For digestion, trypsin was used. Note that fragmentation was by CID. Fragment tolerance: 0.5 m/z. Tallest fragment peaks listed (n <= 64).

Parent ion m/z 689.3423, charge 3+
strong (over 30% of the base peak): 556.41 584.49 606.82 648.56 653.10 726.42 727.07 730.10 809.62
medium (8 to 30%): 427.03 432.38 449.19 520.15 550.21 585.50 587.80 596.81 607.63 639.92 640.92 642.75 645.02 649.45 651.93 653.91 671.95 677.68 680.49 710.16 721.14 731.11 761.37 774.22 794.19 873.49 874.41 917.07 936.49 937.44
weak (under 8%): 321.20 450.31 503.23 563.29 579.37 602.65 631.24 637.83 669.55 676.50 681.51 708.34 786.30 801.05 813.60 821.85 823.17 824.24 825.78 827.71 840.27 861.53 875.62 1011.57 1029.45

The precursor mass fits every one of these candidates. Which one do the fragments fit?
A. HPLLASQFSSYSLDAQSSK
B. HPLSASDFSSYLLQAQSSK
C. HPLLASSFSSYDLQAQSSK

Candidate B: HPLSASDFSSYLLQAQSSK. Matched b and y ions by option: 7 for A, 17 for B and 15 for C.

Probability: 0.99
Peak labels: y3 = 321.20, y4 = 449.19, y5-NH3 = 503.23, y5 = 520.15, b11-H2O++ = 587.80, b11++ = 596.81, y11++ = 606.82, y6-NH3 = 631.24, y6 = 648.56, y6 13C = 649.45, b12++ = 653.10, b7 = 708.34, b13++ = 710.16, y7 = 761.37, b14++ = 774.22, b15++ = 809.62, b16++ = 873.49, b17++ = 917.07, b10 = 1029.45